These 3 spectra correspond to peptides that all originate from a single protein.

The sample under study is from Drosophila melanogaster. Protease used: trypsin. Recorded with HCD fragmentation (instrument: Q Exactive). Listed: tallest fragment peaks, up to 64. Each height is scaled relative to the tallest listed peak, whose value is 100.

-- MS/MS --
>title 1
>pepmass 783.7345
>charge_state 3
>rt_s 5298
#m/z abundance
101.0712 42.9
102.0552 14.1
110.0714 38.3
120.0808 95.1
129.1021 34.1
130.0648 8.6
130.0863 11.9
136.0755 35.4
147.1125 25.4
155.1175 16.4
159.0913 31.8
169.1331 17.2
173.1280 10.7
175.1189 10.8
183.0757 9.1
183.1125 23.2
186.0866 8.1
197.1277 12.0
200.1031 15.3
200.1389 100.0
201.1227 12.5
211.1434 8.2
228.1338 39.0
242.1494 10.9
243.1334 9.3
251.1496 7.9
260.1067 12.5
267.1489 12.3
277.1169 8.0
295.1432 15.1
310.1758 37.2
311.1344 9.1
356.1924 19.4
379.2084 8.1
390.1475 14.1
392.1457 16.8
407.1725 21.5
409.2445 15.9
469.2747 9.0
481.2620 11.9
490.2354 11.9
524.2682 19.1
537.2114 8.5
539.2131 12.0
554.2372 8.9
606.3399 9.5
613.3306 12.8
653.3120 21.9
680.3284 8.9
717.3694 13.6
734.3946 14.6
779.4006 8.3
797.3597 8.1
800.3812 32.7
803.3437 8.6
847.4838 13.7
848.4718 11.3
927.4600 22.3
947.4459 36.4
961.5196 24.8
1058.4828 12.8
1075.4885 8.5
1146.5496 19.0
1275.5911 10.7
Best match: NLQLQHLNIEAQFFEDVYK
Est. probability: 99%
Identified fragments:
mz,ion
101.0712,immonium Q
102.0552,immonium E
110.0714,immonium H
120.0808,immonium F
129.1021,y(1)-18
130.0863,y(1)-17
136.0755,immonium Y
147.1125,y(1)
200.1031,int. AQ
200.1389,a(2)
228.1338,b(2)
242.1494,int. LQ
243.1334,int. IE
251.1496,int. HL
267.1489,int. FF-28
277.1169,int. FE
295.1432,int. FF
310.1758,y(2)
356.1924,b(3)
379.2084,int. LQH
392.1457,int. FED
409.2445,y(3)
469.2747,b(4)
481.2620,b(8)^2+
524.2682,y(4)
539.2131,int. FFED
653.3120,y(5)
717.3694,b(6)-17
734.3946,b(6)
800.3812,y(6)
847.4838,b(7)
947.4459,y(7)
961.5196,b(8)
1058.4828,y(8)-17
1146.5496,y(9)
1275.5911,y(10)

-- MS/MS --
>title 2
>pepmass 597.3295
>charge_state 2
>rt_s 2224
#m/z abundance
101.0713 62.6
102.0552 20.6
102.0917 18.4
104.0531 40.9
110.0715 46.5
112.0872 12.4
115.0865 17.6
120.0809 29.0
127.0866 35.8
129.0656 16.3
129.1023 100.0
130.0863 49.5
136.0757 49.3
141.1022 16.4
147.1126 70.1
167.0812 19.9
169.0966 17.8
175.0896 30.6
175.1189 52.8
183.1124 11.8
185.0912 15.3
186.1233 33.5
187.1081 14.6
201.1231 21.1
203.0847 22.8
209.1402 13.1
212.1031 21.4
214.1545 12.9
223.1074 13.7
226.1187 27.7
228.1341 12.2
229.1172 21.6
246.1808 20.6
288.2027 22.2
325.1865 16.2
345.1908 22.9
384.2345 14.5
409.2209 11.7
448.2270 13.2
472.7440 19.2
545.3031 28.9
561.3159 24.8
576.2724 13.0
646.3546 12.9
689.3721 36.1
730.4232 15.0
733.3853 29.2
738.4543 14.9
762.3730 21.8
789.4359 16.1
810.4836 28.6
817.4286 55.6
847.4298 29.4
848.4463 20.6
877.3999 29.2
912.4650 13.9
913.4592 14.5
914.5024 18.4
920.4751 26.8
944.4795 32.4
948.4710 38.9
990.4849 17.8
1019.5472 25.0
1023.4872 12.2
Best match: RQYLQQMVK
Est. probability: 99%
Identified fragments:
mz,ion
101.0713,immonium Q
104.0531,immonium M
112.0872,immonium R-17
129.1023,y(1)-18
130.0863,y(1)-17
136.0757,immonium Y
147.1126,y(1)
246.1808,y(2)
345.1908,b(5)^2+
409.2209,b(6)^2+
448.2270,b(3)
561.3159,b(4)
689.3721,b(5)
789.4359,a(6)
817.4286,b(6)
920.4751,a(7)
948.4710,b(7)

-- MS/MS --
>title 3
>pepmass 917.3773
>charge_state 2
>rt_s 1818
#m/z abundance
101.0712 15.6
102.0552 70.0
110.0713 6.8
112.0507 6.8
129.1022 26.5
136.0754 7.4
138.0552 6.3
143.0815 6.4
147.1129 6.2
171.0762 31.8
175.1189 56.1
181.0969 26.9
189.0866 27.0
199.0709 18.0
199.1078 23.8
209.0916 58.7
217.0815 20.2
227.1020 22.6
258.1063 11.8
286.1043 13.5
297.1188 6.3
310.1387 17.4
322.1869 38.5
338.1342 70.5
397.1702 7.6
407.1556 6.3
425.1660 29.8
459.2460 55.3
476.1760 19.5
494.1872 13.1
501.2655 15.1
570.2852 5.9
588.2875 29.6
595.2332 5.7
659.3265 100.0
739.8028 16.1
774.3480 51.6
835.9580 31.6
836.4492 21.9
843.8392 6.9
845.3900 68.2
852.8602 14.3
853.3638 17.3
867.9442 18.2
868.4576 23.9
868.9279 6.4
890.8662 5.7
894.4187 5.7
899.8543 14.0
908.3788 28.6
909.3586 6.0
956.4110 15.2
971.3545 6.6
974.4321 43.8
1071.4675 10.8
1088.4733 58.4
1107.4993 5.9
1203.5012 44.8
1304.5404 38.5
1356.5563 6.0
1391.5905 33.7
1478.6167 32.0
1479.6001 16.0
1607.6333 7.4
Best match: EPESSTDNEADAEHFR
Est. probability: 99%
Identified fragments:
mz,ion
102.0552,a(1)
110.0713,immonium H
171.0762,int. ST-18
175.1189,y(1)
189.0866,int. ST
199.0709,int. ES-18
199.1078,a(2)
209.0916,b(2)-18
217.0815,int. ES
227.1020,b(2)
258.1063,int. ADA
322.1869,y(2)
338.1342,b(3)-18
425.1660,b(4)-18
459.2460,y(3)
588.2875,y(4)
659.3265,y(5)
739.8028,y(13)^2+
774.3480,y(6)
845.3900,y(7)
852.8602,y(15)^2+
853.3638,y(15)^2+ isotope
908.3788,prec-18^2+
956.4110,y(8)-18
971.3545,b(9)-18
974.4321,y(8)
1088.4733,y(9)
1203.5012,y(10)
1304.5404,y(11)
1391.5905,y(12)
1478.6167,y(13)

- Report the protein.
  Nucleosome assembly protein NAP-1 (Nap1, Q24150).

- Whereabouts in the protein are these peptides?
  RQYLQQMVK (39-47), NLQLQHLNIEAQFFEDVYK (62-80), EPESSTDNEADAEHFR (115-130).

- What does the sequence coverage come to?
  44 of 370 residues; coverage 12%.